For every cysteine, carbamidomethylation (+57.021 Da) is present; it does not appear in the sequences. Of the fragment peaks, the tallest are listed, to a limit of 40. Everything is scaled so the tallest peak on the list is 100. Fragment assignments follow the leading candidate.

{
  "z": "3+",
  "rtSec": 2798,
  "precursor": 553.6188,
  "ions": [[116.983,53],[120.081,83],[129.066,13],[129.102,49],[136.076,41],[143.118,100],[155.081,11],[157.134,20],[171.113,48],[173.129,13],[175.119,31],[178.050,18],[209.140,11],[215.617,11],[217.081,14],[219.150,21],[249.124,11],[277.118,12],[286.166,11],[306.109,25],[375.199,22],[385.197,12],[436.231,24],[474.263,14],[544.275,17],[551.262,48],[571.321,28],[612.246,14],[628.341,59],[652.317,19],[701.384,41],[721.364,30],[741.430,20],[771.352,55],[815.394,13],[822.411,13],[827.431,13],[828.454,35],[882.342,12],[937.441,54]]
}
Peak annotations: 815.394 y7 | 129.102 y1-18 | 827.431 b8-17 | 219.150 a2 | 120.081 imm F | 136.076 imm Y
Shortlist:
1) FVKPGVTDYTSYGPK | 60%
Precursor neutral mass: 1657.835 Da

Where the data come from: Origin (species): Ectocarpus siliculosus. The sample: strain: Ec32; material: histones from isolated nuclei; extract: acid-extracted histones, SDS-PAGE gel band, protease digest. Protease: trypsin. Fragmentation was carried out by HCD, with Q Exactive HF-X as the instrument.